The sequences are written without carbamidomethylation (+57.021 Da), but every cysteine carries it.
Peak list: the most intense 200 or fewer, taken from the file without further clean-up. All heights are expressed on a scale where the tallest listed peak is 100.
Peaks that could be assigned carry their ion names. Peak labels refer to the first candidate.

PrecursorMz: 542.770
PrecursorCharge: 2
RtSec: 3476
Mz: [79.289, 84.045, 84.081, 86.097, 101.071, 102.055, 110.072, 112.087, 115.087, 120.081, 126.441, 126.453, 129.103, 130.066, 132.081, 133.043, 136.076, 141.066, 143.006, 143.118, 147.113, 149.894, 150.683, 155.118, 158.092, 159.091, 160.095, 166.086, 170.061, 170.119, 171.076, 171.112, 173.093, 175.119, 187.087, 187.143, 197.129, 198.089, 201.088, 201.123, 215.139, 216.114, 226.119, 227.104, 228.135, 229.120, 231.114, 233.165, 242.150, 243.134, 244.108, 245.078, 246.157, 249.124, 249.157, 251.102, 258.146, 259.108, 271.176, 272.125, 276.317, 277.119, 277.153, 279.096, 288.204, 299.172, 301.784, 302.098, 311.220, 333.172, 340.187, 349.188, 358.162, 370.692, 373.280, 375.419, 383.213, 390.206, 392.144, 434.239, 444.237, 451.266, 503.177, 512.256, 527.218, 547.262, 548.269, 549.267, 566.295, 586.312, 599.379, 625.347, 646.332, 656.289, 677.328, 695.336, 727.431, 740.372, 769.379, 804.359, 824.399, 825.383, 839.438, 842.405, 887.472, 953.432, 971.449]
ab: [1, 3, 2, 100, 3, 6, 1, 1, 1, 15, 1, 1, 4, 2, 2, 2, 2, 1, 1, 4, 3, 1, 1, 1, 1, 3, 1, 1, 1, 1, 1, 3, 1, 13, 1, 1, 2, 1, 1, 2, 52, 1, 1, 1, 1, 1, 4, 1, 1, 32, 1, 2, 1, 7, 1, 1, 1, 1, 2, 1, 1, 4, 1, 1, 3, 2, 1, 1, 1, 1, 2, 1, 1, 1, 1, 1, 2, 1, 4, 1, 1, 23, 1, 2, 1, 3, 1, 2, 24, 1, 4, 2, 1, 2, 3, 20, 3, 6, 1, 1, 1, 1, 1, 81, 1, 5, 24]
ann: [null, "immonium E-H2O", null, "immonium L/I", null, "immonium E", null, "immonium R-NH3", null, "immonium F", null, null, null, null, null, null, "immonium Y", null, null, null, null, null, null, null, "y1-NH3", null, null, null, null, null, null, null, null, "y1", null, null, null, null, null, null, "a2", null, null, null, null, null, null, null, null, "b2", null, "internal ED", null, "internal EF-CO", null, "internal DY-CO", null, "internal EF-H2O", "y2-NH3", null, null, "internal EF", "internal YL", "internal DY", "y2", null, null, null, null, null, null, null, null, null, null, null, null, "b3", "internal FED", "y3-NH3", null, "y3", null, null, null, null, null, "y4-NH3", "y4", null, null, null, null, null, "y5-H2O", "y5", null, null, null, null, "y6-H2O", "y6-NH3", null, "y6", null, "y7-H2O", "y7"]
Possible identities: {"IEFEDYLR": "99%"}
Bonds covered: 7 of 7
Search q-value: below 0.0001
Protein: L-ornithine N(5)-monooxygenase (SMACR_07744, A0A8S8ZJ17)

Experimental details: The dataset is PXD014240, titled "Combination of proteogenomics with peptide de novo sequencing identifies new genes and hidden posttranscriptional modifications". Source organism: Sordaria macrospora. The sample: strain: R19027 (wild type); genotype: wild type; genome: PRJNA391581; material: mycelium; time: 7 days; medium: BMM liquid medium; method: trypsin digestion, pH 8. The protease used was trypsin.